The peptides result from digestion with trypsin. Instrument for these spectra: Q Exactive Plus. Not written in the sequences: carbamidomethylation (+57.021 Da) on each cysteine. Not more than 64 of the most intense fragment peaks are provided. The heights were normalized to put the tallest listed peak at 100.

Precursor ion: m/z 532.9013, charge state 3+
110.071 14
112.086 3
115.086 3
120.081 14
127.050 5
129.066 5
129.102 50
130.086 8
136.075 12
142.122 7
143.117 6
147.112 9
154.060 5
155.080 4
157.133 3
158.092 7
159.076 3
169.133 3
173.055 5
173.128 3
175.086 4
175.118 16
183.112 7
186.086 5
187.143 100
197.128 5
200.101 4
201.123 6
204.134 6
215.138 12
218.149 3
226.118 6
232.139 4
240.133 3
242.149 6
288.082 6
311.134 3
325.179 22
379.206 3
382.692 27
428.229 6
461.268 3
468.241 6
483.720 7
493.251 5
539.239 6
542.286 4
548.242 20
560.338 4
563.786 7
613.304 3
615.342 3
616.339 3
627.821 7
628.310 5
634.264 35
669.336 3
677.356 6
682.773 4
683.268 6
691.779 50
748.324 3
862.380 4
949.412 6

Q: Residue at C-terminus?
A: R = arginine.

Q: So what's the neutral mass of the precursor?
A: The neutral mass is 1595.682 Da, from (m/z − 1.00728) × 3.

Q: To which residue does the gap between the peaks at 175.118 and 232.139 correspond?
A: Between the peaks lies a gap of 57.021, matching glycine (G), for which the residue mass is 57.021.

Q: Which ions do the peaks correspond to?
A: Imm-R-NH3 = 112.086, Imm-F = 120.081, y(1)-NH3 = 158.092, int. DG = 173.055, y(1) = 175.118, a(2) = 187.143, b(2)-H2O = 197.128, b(2) = 215.138, y(2) = 232.139, int. DGD = 288.082, y(5)++ = 325.179, y(3) = 379.206, y(6)++ = 382.692, y(8)++ = 483.720, y(4) = 493.251, y(9)-H2O++ = 539.239, y(9)++ = 548.242, y(11)++ = 634.264, y(12)-H2O++ = 682.773, b(12)++ = 683.268, y(12)++ = 691.779, y(13)++ = 748.324, y(7)-NH3 = 862.380, y(8)-NH3 = 949.412

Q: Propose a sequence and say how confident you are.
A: TIDGDESDDRNFGR
Match confidence: very high

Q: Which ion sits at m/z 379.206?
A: m/z 379.206 represents y(3), namely the last 3 residues (FGR), charge 1+.

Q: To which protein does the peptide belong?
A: Uncharacterized protein (PTTT1_LOCUS55555, A0A8J9X804), residues 285 to 298.

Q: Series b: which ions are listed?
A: b2 and b12.

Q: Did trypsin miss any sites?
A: Missed cleavages: 1; C-terminal to R10.